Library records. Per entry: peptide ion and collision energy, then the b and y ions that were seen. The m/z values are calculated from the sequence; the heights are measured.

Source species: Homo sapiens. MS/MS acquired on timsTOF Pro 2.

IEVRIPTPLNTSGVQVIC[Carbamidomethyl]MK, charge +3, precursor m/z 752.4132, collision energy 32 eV
278.153; 33 = y2 | 405.248; 100 = b7 2+ | 438.184; 4 = y3 | 498.303; 34 = b4 | 510.316; 86 = b9 2+ | 511.262; 36 = y9 2+ | 551.268; 53 = y4 | 561.786; 29 = y10 2+
567.338; 52 = b10 2+ | 611.388; 31 = b5 | 617.861; 50 = b11 2+ | 618.807; 32 = y11 2+ | 650.336; 9 = y5 | 661.377; 34 = b12 2+ | 689.888; 37 = b13 2+ | 723.876; 40 = y13 2+
739.422; 40 = b14 2+ | 778.395; 59 = y6 | 803.452; 35 = b15 2+ | 809.488; 41 = b7 | 852.986; 38 = b16 2+ | 877.463; 22 = y7 | 879.468; 19 = y16 2+ | 909.528; 36 = b17 2+
934.485; 77 = y8 | 1019.625; 43 = b9 | 1021.517; 42 = y9 | 1122.565; 22 = y10 | 1133.668; 8 = b10 | 1234.715; 28 = b11 | 1236.608; 32 = y11 | 1477.837; 4 = b14

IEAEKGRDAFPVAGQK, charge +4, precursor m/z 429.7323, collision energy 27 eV
332.193; 83 = y3 | 403.230; 100 = y4 | 502.298; 59 = y5 | 559.285; 84 = b10 2+ | 573.307; 85 = y11 2+ | 599.351; 34 = y6 | 637.354; 66 = y12 2+ | 657.346; 26 = b12 2+
701.875; 77 = y13 2+ | 899.458; 27 = b8 | 970.495; 49 = b9 | 1117.564; 30 = b10

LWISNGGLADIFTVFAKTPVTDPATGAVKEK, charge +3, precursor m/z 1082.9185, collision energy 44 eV
300.171; 74 = b2 | 404.250; 60 = y3 | 413.255; 68 = b3 | 614.330; 62 = b5 | 671.351; 52 = b6 | 880.483; 100 = y17 2+ | 900.515; 68 = y9 | 912.494; 57 = b9
980.541; 25 = y19 2+ | 1016.549; 86 = b19 2+ | 1110.617; 70 = y21 2+ | 1168.131; 72 = y22 2+ | 1203.649; 58 = y23 2+ | 1260.191; 37 = y24 2+ | 1312.711; 43 = y13 | 1317.213; 48 = y26 2+
1374.234; 75 = y27 2+ | 1417.750; 48 = y28 2+ | 1474.292; 35 = y29 2+ | 1541.853; 40 = y15

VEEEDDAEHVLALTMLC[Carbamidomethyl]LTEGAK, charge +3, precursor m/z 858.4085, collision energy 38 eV
229.118; 48 = b2 | 358.161; 57 = b3 | 389.692; 70 = y7 2+ | 404.214; 40 = y4 | 446.234; 48 = y8 2+ | 487.203; 67 = b4 | 505.262; 96 = y5 | 511.754; 23 = y9 2+
527.702; 48 = b9 2+ | 562.278; 55 = y10 2+ | 577.236; 40 = b10 2+ | 602.230; 67 = b5 | 618.346; 34 = y6 | 618.820; 34 = y11 2+ | 633.778; 49 = b11 2+ | 654.339; 28 = y12 2+
669.296; 100 = b12 2+ | 725.838; 46 = b13 2+ | 776.362; 19 = b14 2+ | 778.376; 95 = y7 | 788.294; 23 = b7 | 828.944; 37 = y15 2+ | 841.883; 54 = b15 2+ | 891.460; 60 = y8
893.466; 22 = y16 2+ | 898.425; 36 = b16 2+ | 917.337; 31 = b8 | 978.440; 23 = b17 2+ | 986.498; 41 = y18 2+ | 1022.501; 26 = y9 | 1044.011; 47 = y19 2+ | 1108.532; 39 = y20 2+
1123.549; 49 = y10 | 1153.464; 27 = b10 | 1173.054; 49 = y21 2+ | 1236.633; 19 = y11 | 1237.575; 22 = y22 2+ | 1266.548; 23 = b11 | 1307.670; 9 = y12 | 1337.586; 11 = b12
1420.754; 12 = y13 | 1450.670; 41 = b13

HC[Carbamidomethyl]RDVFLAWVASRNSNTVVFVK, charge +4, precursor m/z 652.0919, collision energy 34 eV
246.181; 50 = y2 | 334.650; 82 = b5 2+ | 393.250; 42 = y3 | 408.185; 70 = b6 2+ | 464.727; 62 = b7 2+ | 492.318; 48 = y4 | 500.245; 57 = b8 2+ | 504.280; 59 = y9 2+
569.225; 55 = b4 | 582.330; 78 = y10 2+ | 591.386; 25 = y5 | 593.285; 72 = b9 2+ | 625.846; 21 = y11 2+ | 642.819; 87 = b10 2+ | 661.365; 93 = y12 2+ | 668.293; 49 = b5
710.899; 100 = y13 2+ | 799.904; 45 = b13 2+ | 803.939; 71 = y14 2+ | 806.477; 24 = y7 | 815.362; 56 = b6 | 839.457; 63 = y15 2+ | 895.999; 65 = y16 2+ | 928.446; 58 = b7
957.463; 67 = b16 2+ | 999.483; 53 = b8 | 1007.552; 22 = y9 | 1007.987; 50 = b17 2+ | 1057.521; 46 = b18 2+ | 1107.055; 58 = b19 2+ | 1185.562; 53 = b9

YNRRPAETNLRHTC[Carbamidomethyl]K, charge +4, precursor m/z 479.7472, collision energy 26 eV
307.143; 96 = y2 | 407.721; 81 = y6 2+ | 434.215; 88 = b3 | 494.752; 70 = b8 2+ | 608.315; 94 = b10 2+ | 663.833; 51 = y11 2+ | 687.369; 100 = b5 | 701.351; 62 = y5
928.478; 79 = y7 | 1102.539; 7 = b9

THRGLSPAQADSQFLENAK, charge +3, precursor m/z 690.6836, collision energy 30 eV
410.725; 54 = b8 2+ | 474.754; 63 = b9 2+ | 565.320; 53 = b5 | 567.786; 100 = b11 2+ | 574.320; 27 = y5 | 611.302; 61 = b12 2+ | 652.353; 27 = b6 | 675.331; 62 = b13 2+
721.388; 46 = y6 | 748.866; 51 = b14 2+ | 805.408; 47 = b15 2+ | 820.442; 39 = b8 | 849.446; 30 = y7 | 936.479; 40 = y8 | 948.501; 41 = b9 | 1019.538; 49 = b10
1051.505; 69 = y9 | 1122.543; 45 = y10

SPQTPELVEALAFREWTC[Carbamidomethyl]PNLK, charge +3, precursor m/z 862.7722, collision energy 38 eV
414.198; 79 = b4 | 471.293; 72 = y4 | 631.323; 84 = y5 | 753.378; 88 = b7 | 770.412; 77 = b14 2+ | 917.469; 55 = y15 2+ | 974.011; 63 = y16 2+ | 981.489; 100 = b9
1087.059; 76 = y18 2+ | 1137.583; 98 = y19 2+ | 1201.612; 7 = y20 2+

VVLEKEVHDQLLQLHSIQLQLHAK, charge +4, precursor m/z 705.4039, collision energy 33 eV
355.209; 49 = y3 | 441.271; 52 = b4 | 468.293; 38 = y4 | 587.838; 62 = y10 2+ | 589.314; 43 = b10 2+ | 596.352; 68 = y5 | 698.408; 48 = b6 | 708.410; 26 = y12 2+
709.436; 5 = y6 | 764.952; 56 = y13 2+ | 766.428; 100 = b13 2+ | 797.477; 35 = b7 | 821.494; 60 = y14 2+ | 822.970; 46 = b14 2+ | 837.494; 11 = y7 | 885.523; 57 = y15 2+
934.536; 33 = b8 | 943.036; 46 = y16 2+ | 950.578; 41 = y8 | 1011.566; 50 = y17 2+ | 1037.610; 41 = y9 | 1055.586; 39 = b18 2+ | 1174.669; 41 = y10 | 1232.700; 43 = b21 2+

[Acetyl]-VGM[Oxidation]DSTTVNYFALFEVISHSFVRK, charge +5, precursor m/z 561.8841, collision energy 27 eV
430.741; 91 = y7 2+ | 487.283; 100 = y8 2+ | 536.817; 64 = y9 2+ | 601.338; 73 = y10 2+ | 636.383; 35 = y5 | 674.872; 88 = y11 2+ | 731.414; 93 = y12 2+ | 766.933; 55 = y13 2+
773.442; 36 = y6 | 840.467; 73 = y14 2+ | 860.474; 78 = y7 | 921.999; 40 = y15 2+ | 1028.554; 80 = y17 2+

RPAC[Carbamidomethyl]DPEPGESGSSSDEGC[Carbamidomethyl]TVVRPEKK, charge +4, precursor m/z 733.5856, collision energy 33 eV
349.158; 16 = b6 2+ | 413.679; 9 = b7 2+ | 485.229; 35 = b4 | 490.716; 67 = b9 2+ | 501.303; 28 = y4 | 555.238; 43 = b10 2+ | 587.324; 43 = y10 2+ | 598.754; 30 = b11 2+
600.256; 37 = b5 | 657.404; 43 = y5 | 697.309; 38 = b6 | 709.359; 48 = y12 2+ | 826.351; 73 = b7 | 839.907; 34 = y15 2+ | 868.418; 100 = y16 2+ | 911.934; 26 = y17 2+
976.455; 67 = y18 2+ | 980.425; 31 = b9 | 1004.966; 35 = y19 2+ | 1053.492; 49 = y20 2+ | 1173.641; 28 = y10

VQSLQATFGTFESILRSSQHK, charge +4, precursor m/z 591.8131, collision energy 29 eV
228.134; 31 = b2 | 528.301; 91 = y9 2+ | 556.309; 25 = b5 | 592.823; 87 = y10 2+ | 627.346; 34 = b6 | 666.357; 51 = y11 2+ | 716.881; 58 = y12 2+ | 728.394; 29 = b7
745.392; 84 = y13 2+ | 818.926; 100 = y14 2+ | 869.450; 28 = y15 2+ | 904.968; 46 = y16 2+ | 933.491; 20 = b17 2+ | 968.997; 32 = y17 2+ | 1055.596; 16 = y9 | 1184.638; 18 = y10

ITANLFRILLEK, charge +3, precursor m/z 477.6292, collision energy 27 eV
389.239; 36 = y3 | 573.356; 66 = y9 2+ | 608.874; 71 = y10 2+ | 659.398; 100 = y11 2+ | 771.509; 32 = y6 | 918.577; 40 = y7 | 929.557; 45 = b8 | 1042.641; 22 = b9

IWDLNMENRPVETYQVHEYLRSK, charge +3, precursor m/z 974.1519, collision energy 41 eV
415.198; 56 = b3 | 466.751; 86 = y7 2+ | 503.330; 90 = y4 | 528.282; 41 = b4 | 666.393; 53 = y5 | 712.370; 84 = y11 2+ | 795.436; 52 = y6 | 881.417; 44 = b14 2+
902.408; 33 = b7 | 953.003; 68 = y15 2+ | 994.980; 69 = b16 2+ | 1031.563; 100 = y8 | 1140.066; 56 = y18 2+ | 1159.622; 41 = y9 | 1197.087; 26 = y19 2+ | 1311.142; 52 = y21 2+